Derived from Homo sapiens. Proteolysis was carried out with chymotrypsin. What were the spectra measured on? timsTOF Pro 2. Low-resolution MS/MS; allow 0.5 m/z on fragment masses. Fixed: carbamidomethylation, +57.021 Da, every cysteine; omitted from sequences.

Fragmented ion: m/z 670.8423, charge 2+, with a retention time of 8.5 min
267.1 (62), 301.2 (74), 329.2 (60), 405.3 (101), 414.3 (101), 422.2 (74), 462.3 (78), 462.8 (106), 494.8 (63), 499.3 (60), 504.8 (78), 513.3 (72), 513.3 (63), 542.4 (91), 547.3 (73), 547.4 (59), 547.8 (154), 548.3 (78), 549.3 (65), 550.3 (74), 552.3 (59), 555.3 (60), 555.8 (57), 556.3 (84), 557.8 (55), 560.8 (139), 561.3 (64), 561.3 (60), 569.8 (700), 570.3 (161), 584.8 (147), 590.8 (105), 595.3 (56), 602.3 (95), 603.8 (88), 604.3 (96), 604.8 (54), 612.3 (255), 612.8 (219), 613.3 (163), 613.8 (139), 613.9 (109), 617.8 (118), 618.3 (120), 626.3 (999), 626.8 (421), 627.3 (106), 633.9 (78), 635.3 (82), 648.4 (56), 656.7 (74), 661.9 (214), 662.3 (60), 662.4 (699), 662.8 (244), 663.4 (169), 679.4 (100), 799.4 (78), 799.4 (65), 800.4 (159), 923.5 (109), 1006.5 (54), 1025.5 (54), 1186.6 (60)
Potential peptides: {"DGKIKHEDTNLA": "75%", "DGKLKHEDTNLA": "20%"}
Neutral mass: 1339.670 Da
Marked peaks, taking the likeliest candidate: y_6 = 662.4; y_7 = 799.4; y_10^2+ = 584.8; b_3 = 301.2; b_4 = 414.3; b_5 = 542.4; b_6 = 679.4; b_8 = 923.5; b_10^2+ = 569.8; b_11^2+ = 626.3; b_9-H2O = 1006.5; precursor-H2O^2+ = 661.9